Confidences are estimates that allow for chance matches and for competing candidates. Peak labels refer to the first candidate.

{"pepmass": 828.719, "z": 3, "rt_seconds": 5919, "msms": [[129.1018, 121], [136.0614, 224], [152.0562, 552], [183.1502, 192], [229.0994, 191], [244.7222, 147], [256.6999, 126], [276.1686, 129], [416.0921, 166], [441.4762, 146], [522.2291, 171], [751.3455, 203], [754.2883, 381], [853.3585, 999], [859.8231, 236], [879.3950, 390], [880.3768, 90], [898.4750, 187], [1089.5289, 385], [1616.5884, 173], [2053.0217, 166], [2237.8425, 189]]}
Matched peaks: 522.2291 y4; 751.3455 y6; 879.3950 y8; 1089.5289 y10; 416.0921 b3; 754.2883 b6; 853.3585 b7; 129.1018 y1-H2O; 229.0994 internal PM
Matches:
#1 [-17.0265]-QHS[+79.9663]PIQVPMVAGSPLGATQTC[+57.0215]NK (0.90)
Elemental formula: C102H167N30O36PS2; Calculated monoisotopic mass: 2483.1338 Da; Bond coverage: 7 of 22; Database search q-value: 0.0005; From protein: Protein BANP (BANP, Q8N9N5); Taxon: Homo sapiens; Neutral mass: 2483.135 Da; Residues whose order the peaks leave open: Q1-S3, P4-Q6, P8-S13, P14-L15, G16-A17, T18-Q19, T20-K23

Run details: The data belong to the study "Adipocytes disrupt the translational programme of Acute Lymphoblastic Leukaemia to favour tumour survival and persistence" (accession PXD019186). The sample was sourced from Homo sapiens. Protein digestion was performed with trypsin. Acquisition instrument: Q Exactive.